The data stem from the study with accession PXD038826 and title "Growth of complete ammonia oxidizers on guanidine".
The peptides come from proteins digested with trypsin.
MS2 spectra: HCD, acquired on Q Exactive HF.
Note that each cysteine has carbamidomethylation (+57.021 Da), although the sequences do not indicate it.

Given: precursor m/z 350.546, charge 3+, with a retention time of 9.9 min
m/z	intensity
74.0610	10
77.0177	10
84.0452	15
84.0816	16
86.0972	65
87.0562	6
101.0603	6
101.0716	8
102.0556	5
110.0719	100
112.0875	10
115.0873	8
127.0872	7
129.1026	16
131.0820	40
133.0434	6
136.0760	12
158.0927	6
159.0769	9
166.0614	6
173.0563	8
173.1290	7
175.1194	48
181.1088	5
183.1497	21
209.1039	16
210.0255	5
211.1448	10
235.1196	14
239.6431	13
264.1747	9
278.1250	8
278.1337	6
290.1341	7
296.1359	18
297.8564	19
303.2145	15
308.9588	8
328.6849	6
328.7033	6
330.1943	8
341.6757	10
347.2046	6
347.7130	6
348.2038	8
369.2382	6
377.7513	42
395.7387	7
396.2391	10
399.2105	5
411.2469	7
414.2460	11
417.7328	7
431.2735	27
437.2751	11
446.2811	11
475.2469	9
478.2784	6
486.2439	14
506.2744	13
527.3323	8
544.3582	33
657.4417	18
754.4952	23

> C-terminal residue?
Arginine, written R.

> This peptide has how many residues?
Residue count: 9.

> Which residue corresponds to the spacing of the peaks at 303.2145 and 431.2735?
Gap: 128.0590 | Match: glutamine (Q) | Residue mass: 128.0586

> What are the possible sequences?
SAHPLLQKR (0.99)

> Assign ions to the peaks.
110.0719 Imm-H, 86.0972 Imm-L/I, 175.1194 y1, 377.7513 y6^2, 131.0820 a2, 544.3582 y4, 431.2735 y3, 754.4952 y6, 183.1497 int. PL-CO, 297.8564 y7^3, 657.4417 y5, 296.1359 b3, 209.1039 int. AH, 84.0816 Imm-K-NH3, 84.0452 Imm-Q-NH3, 303.2145 y2, 235.1196 int. HP, 506.2744 b5, 446.2811 y7^2, 414.2460 y3-NH3, 211.1448 int. PL, 112.0875 Imm-R-NH3, 159.0769 b2, 101.0716 Imm-Q, 278.1250 b3-H2O, 527.3323 y4-NH3, 348.2038 int. HPL, 478.2784 a5, 369.2382 y6-NH3^2, 158.0927 y1-NH3, 181.1088 int. AH-CO